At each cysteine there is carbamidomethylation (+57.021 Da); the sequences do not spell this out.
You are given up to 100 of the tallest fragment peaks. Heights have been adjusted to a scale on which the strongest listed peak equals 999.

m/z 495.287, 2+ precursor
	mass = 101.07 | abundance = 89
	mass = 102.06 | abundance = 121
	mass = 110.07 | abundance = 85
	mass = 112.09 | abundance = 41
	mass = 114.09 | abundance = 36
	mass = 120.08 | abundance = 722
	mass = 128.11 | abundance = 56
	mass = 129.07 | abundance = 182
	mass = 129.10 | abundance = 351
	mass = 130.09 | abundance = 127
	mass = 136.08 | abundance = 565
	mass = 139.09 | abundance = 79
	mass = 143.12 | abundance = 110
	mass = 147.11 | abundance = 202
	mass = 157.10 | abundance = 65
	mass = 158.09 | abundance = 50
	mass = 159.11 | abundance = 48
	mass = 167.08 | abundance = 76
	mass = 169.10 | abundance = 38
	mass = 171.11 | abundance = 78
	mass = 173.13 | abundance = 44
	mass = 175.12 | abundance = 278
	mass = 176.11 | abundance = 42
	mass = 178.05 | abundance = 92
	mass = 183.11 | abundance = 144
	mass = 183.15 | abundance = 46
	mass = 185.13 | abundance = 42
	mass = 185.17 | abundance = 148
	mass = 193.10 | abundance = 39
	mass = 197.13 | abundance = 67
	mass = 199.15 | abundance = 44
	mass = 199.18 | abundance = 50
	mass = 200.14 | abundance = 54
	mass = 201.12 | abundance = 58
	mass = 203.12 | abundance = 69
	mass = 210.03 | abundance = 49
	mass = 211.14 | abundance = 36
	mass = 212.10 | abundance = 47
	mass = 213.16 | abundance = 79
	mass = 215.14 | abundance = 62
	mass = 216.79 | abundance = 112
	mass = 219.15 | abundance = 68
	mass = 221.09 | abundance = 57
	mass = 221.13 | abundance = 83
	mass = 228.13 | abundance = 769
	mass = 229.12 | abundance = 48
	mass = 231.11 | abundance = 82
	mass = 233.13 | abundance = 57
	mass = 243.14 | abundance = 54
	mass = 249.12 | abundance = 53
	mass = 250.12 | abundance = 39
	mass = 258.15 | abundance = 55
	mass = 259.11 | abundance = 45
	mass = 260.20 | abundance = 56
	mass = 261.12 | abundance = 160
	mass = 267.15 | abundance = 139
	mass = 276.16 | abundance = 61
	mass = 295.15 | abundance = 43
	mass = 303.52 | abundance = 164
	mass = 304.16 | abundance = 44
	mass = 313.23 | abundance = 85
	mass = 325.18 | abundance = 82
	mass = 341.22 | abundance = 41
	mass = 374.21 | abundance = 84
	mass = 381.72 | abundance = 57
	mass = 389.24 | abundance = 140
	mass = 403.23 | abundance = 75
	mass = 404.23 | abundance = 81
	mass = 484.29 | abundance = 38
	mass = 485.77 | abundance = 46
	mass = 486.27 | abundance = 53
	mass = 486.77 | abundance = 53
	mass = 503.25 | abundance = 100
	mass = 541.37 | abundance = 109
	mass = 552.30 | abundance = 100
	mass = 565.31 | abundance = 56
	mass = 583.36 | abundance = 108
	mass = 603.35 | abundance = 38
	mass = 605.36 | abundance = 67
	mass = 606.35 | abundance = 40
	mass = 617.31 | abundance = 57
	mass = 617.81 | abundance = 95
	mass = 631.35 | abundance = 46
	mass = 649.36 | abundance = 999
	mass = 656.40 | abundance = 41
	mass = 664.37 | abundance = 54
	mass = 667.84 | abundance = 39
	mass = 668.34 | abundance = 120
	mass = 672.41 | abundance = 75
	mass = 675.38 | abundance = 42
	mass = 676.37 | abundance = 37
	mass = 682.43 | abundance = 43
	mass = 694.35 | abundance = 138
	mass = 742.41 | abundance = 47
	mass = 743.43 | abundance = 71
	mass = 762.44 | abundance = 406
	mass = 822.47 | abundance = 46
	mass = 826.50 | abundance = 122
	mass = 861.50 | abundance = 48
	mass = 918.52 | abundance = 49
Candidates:
* AGVLPYLEK, probability 99%
Elemental formula: C47H76N10O13; Explained intensity: 44%; Precursor neutral mass: 988.559 Da; Order not fixed by the main ion series: none
Ion assignments:
- y5, 649.36
- b3, 228.13
- Imm-Y, 136.08
- y6, 762.44
- y1-H2O, 129.10
- y1, 147.11
- b2, 129.07
- y3, 389.24
- y1-NH3, 130.09
- Imm-E, 102.06
- int(PYLE), 503.25
- y4, 552.30
- a2, 101.07
- a4, 313.23
- int(LPY), 374.21
- y5++, 325.18
- y2, 276.16
- y6++, 381.72
- y2-H2O, 258.15
- a3, 200.14
- y8, 918.52
- y7, 861.50
- y5-H2O, 631.35
- b4, 341.22

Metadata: In terms of species, the sample is from Cohnella sp. The sample: strain: 56 VKM B-36720; genome: JAZDQE000000000; material: culture supernatant (secretome); extract: in-gel tryptic digest. The peptides result from digestion with trypsin. The measurements used Q Exactive HF as the mass spectrometer and HCD for fragmentation.